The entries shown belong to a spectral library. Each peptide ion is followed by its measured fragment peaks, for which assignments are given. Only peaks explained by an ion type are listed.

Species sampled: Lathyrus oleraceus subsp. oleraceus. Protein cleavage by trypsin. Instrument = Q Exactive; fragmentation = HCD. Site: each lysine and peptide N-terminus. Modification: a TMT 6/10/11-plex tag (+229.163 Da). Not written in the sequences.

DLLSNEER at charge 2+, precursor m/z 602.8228
112.087 14 imm(R-NH3)
158.092 26 y1-NH3
175.119 100 y1
202.082 8 SN internal
230.170 47 intact tag
241.082 7 EE-H2O internal
244.093 7 NE internal
259.093 4 EE internal
287.136 11 y2-NH3
304.161 73 y2
331.124 6 SNE internal
345.197 88 b1
373.135 4 NEE internal
430.287 26 a2
433.204 6 y3
458.281 63 b2
530.220 7 y4-NH3
543.369 10 a3
547.248 7 y4
571.365 42 b3
593.818 4 precursor-H2O²⁺
630.403 6 a4
634.276 10 y5
640.388 15 b4-H2O
658.398 22 b4
744.444 9 a5
747.360 12 y6
754.430 10 b5-H2O
772.439 25 b5
860.447 44 y7
873.491 9 a6
901.485 12 b6
Conf.: 0.99

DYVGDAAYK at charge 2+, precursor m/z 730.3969
136.076 10 imm(Y)
230.170 92 intact tag
244.093 3 GDA internal
315.129 3 GDAA internal
345.197 100 b1
376.276 41 y1
480.266 43 a2
508.261 56 b2
539.340 23 y2
579.333 14 a3
607.328 20 b3
610.374 11 y3
664.352 9 b4
681.415 34 y4
779.377 70 b5
796.439 4 y5
850.416 21 b6
853.460 14 y6
893.457 3 a7
921.454 16 b7
952.529 7 y7
1084.521 5 b8
Conf.: 0.99

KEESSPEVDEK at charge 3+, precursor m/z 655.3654
199.108 16 PE-CO internal
227.103 23 PE internal
230.170 100 intact tag
326.172 4 PEV internal
358.739 20 b2²⁺
376.275 36 y1
423.260 32 b3²⁺
441.197 5 PEVD internal
466.776 24 b4²⁺
487.312 6 y2-H2O
501.286 8 b5-H2O²⁺
505.318 59 y2
510.292 22 b5²⁺
549.814 5 b6-H2O²⁺
559.434 4 a1
587.428 9 b1
620.345 39 y3
623.339 29 b7²⁺
688.478 4 a2
716.468 8 b2
719.414 27 y4
730.389 10 b9²⁺
817.520 5 a3
830.447 5 y5-H2O
845.512 11 b3
848.456 12 y5
932.547 7 b4
945.509 22 y6
991.584 13 a5
1001.567 5 b5-H2O
1019.574 8 b5
1032.543 4 y7
1119.576 4 y8
1217.675 5 a7
1245.672 5 b7
Conf.: 0.99

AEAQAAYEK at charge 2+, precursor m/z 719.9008
136.076 4 imm(Y)
201.087 4 EA internal
230.170 100 intact tag
273.212 22 a1
301.207 20 b1
376.275 40 y1
402.254 14 a2
430.250 36 b2
473.292 5 a3
501.288 15 b3
505.318 11 y2
601.351 8 a4
629.345 23 b4
668.380 10 y3
672.389 6 a5
700.382 22 b5
739.418 11 y4
743.423 3 a6
771.419 19 b6
810.455 7 y5
934.486 5 b7
938.512 3 y6
1009.549 4 y7
Conf.: 0.99

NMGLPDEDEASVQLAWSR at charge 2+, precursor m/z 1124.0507
112.087 3 imm(R-NH3)
158.092 6 y1-NH3
159.092 10 imm(W)
175.119 20 y1
213.087 11 PD internal
228.135 4 VQ internal
230.170 54 intact tag
242.150 4 QL internal
245.077 9 DE internal
245.124 8 y2-NH3
258.124 3 AW internal
262.150 7 y2
313.186 6 QLA internal
315.166 4 SVQ internal
316.218 19 a1
342.130 10 PDE internal
344.213 68 b1
431.204 5 y3-NH3
447.259 21 a2
448.230 7 y3
457.156 21 PDED internal
475.253 36 b2
504.281 7 a3
515.249 7 b3-NH3
519.268 9 y4
532.275 100 b3
586.198 8 PDEDE internal
617.364 39 a4
632.352 6 y5
645.359 46 b4
657.233 5 PDEDEA internal
743.385 3 y6-NH3
760.410 6 y6
857.435 10 b6
859.473 4 y7
946.512 4 y8
1017.551 10 y9
1101.507 5 b8
1128.573 3 y10-H2O
1146.591 19 y10
1230.547 4 b9
1370.608 3 b11-H2O
1388.621 3 b11
1390.660 13 y12
1602.743 16 y14
Conf.: 0.99